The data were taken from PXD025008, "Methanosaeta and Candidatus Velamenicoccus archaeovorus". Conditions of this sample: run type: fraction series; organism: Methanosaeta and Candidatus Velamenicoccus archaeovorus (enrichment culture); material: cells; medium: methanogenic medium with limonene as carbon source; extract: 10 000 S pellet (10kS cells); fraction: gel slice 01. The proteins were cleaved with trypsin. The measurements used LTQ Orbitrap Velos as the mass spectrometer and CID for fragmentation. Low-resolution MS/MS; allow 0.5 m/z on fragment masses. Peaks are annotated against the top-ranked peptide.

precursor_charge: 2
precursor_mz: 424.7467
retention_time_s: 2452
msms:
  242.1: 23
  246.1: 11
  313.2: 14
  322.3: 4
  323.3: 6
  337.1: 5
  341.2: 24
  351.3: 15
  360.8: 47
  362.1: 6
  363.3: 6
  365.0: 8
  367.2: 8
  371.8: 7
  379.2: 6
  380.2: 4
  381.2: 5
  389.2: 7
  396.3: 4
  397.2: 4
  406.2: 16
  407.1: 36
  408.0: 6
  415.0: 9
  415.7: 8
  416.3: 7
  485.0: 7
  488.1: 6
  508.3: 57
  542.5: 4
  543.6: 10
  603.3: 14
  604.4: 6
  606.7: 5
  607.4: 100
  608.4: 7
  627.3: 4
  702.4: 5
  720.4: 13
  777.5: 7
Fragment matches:
b3	242.1
y2	246.1
b4-H2O	323.3
b4	341.2
y6^2	360.8
y7^2	389.2
p-H2O^2	415.7
b5	488.1
y4	508.3
b6	603.3
b6 13C	604.4
y5	607.4
y5 13C	608.4
y6	720.4
y7	777.5
Putative peptide: AGIVFDVK [0.99]
Modified residues: none; Error: -1.8 ppm; Intensity explained: 62%; Bonds covered: 6 of 7; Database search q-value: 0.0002; Measured neutral mass: 847.479 Da